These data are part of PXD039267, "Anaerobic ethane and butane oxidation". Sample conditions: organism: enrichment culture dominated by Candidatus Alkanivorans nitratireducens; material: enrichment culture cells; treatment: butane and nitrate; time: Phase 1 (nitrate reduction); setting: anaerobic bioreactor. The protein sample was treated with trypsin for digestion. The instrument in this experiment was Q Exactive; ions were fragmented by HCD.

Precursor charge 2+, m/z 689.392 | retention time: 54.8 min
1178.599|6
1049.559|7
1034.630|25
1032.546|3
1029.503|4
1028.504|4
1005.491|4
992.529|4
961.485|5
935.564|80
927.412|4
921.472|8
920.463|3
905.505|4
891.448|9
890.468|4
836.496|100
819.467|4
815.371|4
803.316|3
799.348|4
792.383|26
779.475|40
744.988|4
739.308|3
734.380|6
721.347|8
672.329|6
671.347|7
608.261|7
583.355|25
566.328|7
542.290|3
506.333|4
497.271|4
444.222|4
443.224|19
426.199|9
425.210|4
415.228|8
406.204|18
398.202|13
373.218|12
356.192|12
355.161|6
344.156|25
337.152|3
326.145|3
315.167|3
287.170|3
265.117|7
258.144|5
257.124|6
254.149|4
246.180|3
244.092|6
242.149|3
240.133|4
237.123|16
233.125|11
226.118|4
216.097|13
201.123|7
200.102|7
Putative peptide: SGAQVVGPVPLPTR, almost certain
Modifications: none
Calculated monoisotopic mass: 1376.7776 Da
Explained intensity: 59%
Neutral mass: 1376.769 Da
What each peak is:
1178.599|6 = none
1049.559|7 = none
1034.630|25 = y10
1032.546|3 = none
1029.503|4 = none
1028.504|4 = none
1005.491|4 = none
992.529|4 = none
961.485|5 = none
935.564|80 = y9
927.412|4 = none
921.472|8 = none
920.463|3 = none
905.505|4 = none
891.448|9 = none
890.468|4 = none
836.496|100 = y8
819.467|4 = y8-NH3
815.371|4 = none
803.316|3 = none
799.348|4 = none
792.383|26 = none
779.475|40 = y7
744.988|4 = none
739.308|3 = none
734.380|6 = none
721.347|8 = none
672.329|6 = none
671.347|7 = none
608.261|7 = none
583.355|25 = y5
566.328|7 = y5-NH3
542.290|3 = b6
506.333|4 = none
497.271|4 = none
444.222|4 = none
443.224|19 = b5
426.199|9 = b5-NH3
425.210|4 = b5-H2O
415.228|8 = a5
406.204|18 = none
398.202|13 = none
373.218|12 = y3
356.192|12 = y3-NH3
355.161|6 = none
344.156|25 = b4
337.152|3 = none
326.145|3 = b4-H2O
315.167|3 = none
287.170|3 = none
265.117|7 = none
258.144|5 = none
257.124|6 = int. GAQ
254.149|4 = int. VGP
246.180|3 = none
244.092|6 = none
242.149|3 = none
240.133|4 = none
237.123|16 = none
233.125|11 = none
226.118|4 = none
216.097|13 = b3
201.123|7 = none
200.102|7 = int. AQ